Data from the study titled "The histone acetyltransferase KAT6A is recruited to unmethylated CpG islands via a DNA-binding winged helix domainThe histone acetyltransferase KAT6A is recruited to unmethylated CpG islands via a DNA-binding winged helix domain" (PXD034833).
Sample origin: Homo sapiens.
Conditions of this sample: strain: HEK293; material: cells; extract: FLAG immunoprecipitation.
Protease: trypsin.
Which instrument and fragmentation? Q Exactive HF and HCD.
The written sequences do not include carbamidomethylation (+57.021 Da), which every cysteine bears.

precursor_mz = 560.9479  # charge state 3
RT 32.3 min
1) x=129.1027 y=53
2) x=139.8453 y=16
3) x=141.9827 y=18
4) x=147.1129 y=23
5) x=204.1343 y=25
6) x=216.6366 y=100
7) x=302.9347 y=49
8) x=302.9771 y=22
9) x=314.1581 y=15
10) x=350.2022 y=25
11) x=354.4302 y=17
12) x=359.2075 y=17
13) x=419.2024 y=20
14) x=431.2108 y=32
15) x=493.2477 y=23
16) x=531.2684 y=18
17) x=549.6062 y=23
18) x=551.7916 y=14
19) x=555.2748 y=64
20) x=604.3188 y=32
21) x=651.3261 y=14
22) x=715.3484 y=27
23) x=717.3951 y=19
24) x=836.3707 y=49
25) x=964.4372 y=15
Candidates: {"RFDGKLQSESTNNGK": "secure"}
Modifications: none
Molecular formula: C69H113N23O26
Calculated mass: 1679.8227 Da
Mass error: -0.5 ppm
Share of listed intensity explained: 49%
Protein: Exosome RNA helicase MTR4 (MTREX, P42285)
Position in protein: 47-61
Protein's organism: Homo sapiens
Measured neutral mass: 1679.822 Da
Stretches of unproven order: R1-D3, G4-K5, S8-E9, S10-N13
Annotation:
1) x=129.1027 y=53 [y1-H2O]
2) x=139.8453 y=16 [unknown]
3) x=141.9827 y=18 [unknown]
4) x=147.1129 y=23 [y1]
5) x=204.1343 y=25 [y2]
6) x=216.6366 y=100 [unknown]
7) x=302.9347 y=49 [unknown]
8) x=302.9771 y=22 [unknown]
9) x=314.1581 y=15 [unknown]
10) x=350.2022 y=25 [b6-H2O++]
11) x=354.4302 y=17 [unknown]
12) x=359.2075 y=17 [b6++]
13) x=419.2024 y=20 [b3]
14) x=431.2108 y=32 [unknown]
15) x=493.2477 y=23 [unknown]
16) x=531.2684 y=18 [b9++]
17) x=549.6062 y=23 [unknown]
18) x=551.7916 y=14 [unknown]
19) x=555.2748 y=64 [parent-NH3+++]
20) x=604.3188 y=32 [b5]
21) x=651.3261 y=14 [unknown]
22) x=715.3484 y=27 [unknown]
23) x=717.3951 y=19 [b6]
24) x=836.3707 y=49 [y8]
25) x=964.4372 y=15 [y9]